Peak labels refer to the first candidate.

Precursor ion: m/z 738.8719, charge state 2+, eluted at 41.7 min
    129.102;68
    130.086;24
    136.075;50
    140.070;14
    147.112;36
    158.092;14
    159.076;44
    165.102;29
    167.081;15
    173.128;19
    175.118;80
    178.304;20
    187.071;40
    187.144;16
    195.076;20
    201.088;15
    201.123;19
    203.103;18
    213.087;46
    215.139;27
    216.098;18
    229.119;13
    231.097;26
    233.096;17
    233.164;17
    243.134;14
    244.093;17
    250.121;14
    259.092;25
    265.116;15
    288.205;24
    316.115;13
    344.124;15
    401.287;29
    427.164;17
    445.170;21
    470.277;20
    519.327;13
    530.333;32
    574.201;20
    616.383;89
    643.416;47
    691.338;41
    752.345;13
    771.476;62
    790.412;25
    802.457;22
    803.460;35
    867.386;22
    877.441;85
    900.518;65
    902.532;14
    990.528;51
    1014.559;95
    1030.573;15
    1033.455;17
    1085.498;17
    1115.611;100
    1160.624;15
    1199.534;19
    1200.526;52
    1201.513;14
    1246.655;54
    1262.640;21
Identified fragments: 175.118: y1 +R, 288.205: y2 +I, 401.287: y3 +I, 530.333: y4 +E, 643.416: y5 +L, 771.476: y6 +Q, 900.518: y7 +E, 1014.559: y8 +N, 1115.611: y9 +T, 1246.655: y10 +M, 231.097: b2 +ET, 158.092: y1-17, 213.087: b2-18, 344.124: b3-18, 445.170: b4-18, 203.103: a2
Peptide matches: {"ETMTNEQLEIIR": "99%"}
Elemental formula: C61H105N17O23S | Calculated monoisotopic mass: 1475.7290 Da | Mass error: +0.2 ppm | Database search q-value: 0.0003 | Neutral mass: 1475.729 Da | Order not shown by the fragments: E1-T2
Probably co-isolated: DAEEEVWPPFKK (2+, m/z 737.86): 147.112: y1, 187.071: b2, 316.115: b3, 519.327: y4, 574.201: b5, 616.383: y5, 1030.573: y8, 1200.526: b10

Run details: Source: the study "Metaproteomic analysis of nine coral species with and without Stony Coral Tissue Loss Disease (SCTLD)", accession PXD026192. Conditions of this sample: organism: Dichocoenia stokesii; material: coral nubbin (tissue with skeleton). Protease for the digest: trypsin. Instrument used: Orbitrap Fusion Lumos.